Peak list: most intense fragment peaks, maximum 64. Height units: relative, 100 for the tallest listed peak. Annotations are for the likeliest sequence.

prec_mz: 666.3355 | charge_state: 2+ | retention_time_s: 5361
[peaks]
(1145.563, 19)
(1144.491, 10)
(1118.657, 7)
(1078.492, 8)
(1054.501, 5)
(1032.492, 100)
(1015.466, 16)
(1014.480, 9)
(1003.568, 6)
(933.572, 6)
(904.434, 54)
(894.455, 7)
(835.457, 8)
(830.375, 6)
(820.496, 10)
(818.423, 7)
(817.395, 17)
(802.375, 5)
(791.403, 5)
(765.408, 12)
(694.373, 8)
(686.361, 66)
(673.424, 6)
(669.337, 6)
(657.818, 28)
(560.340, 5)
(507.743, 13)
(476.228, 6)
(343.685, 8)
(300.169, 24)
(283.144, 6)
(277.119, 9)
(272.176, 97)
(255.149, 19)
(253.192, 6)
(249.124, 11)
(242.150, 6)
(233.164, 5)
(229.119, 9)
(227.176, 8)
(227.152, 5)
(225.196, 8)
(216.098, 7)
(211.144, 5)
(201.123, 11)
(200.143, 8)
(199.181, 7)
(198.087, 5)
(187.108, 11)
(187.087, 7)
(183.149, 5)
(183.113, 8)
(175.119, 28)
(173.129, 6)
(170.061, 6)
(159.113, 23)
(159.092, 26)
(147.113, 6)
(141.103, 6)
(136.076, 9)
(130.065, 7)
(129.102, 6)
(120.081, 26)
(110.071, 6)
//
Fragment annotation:
y1 175.119
y3 476.228
y5 686.361
y5^2 343.685
y6 817.395
y7 904.434
y8 1032.492
y9 1145.563
b2 300.169
y5-NH3 669.337
y8-H2O 1014.480
y8-NH3 1015.466
y8-H2O^2 507.743
a2 272.176
parent-NH3^2 657.818
int(PI-CO) 183.149
int(QS-H2O) 198.087
int(PI) 211.144
int(QS) 216.098
int(IQ) 242.150
imm W 159.092
Possible identities:
  WIQSMPIWDR (99%)
PTMs: none
Formula: C62H90N16O15S
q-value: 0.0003
Protein match: Sulfotransferase 2A2 (Sult2a2, P50235)
Protein positions: 65-74
Organism: Rattus norvegicus
Precursor neutral mass: 1330.656 Da

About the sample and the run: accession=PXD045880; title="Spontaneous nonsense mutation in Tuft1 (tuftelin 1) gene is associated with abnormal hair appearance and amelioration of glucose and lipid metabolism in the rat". Sample from Rattus norvegicus. Sample conditions: strain: BXH6 recombinant inbred; material: liver; genotype: wild type. For digestion, trypsin was used. Run on Orbitrap Exploris 480, fragmented with HCD.